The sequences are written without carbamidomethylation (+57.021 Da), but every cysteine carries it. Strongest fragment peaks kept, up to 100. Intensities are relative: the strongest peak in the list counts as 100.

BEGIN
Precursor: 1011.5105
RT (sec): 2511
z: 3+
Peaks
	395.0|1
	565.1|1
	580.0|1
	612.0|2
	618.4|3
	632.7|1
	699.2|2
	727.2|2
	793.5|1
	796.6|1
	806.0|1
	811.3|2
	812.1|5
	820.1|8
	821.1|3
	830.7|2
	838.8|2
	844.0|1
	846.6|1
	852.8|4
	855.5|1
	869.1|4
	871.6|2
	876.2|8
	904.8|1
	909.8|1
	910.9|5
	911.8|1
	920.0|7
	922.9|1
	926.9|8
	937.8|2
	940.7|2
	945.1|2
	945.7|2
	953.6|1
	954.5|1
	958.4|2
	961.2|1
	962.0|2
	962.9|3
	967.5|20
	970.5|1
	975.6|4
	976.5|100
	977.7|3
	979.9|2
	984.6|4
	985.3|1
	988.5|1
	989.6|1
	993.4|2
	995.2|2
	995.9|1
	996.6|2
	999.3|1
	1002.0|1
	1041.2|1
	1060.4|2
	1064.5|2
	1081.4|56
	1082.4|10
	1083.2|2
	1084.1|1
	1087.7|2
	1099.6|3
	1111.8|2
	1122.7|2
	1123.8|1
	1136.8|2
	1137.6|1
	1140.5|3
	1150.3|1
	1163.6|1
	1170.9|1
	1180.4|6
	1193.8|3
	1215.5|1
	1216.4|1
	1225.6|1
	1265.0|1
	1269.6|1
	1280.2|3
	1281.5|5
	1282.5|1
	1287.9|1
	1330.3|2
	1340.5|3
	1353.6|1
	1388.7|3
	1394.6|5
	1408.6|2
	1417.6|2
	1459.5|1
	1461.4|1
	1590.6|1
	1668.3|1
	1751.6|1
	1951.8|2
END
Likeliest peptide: GYAEDYLGEKVDKAVITVPAYFNDAQR - 99%
PTMs: none | Molecular formula: C137H206N34O44 | Calculated mass: 3031.4927 Da | Intensity explained: 61% | Bonds covered: 9 of 26 | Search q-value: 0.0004 | Protein match: Chaperone protein DnaK (dnaK, A0A2T5ILN3) | Protein positions: 100-126 | Taxon: Trichococcus patagoniensis | Measured neutral mass: 3031.510 Da
Labelled peaks: b17(3+) (618.4); b7 (812.1); b15(2+) (820.1); b8 (869.1); y23(3+) (871.6); b16(2+) (876.2); b17(2+) (926.9); b18-H2O(2+) (967.5); b18(2+) (976.5); b20(2+) (1060.4); y9-NH3 (1064.5); y9 (1081.4); y10 (1180.4); y11 (1281.5); y11 M+1 (1282.5); b12 (1340.5); y12 (1394.6); b18 (1951.8)

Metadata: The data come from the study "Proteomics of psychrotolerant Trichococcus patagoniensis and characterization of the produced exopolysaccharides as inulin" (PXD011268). The sample analysed here came from Trichococcus patagoniensis. Recorded for this sample: strain: DSM 18806T; material: cells; treatment: growth at 0 °C; extract: French press lysate, in-gel tryptic digest; fraction: gel slice b. The protein sample was treated with trypsin for digestion. The instrument in this experiment was LTQ Orbitrap; ions were fragmented by CID. Expect fragment mass errors of up to 0.5 m/z.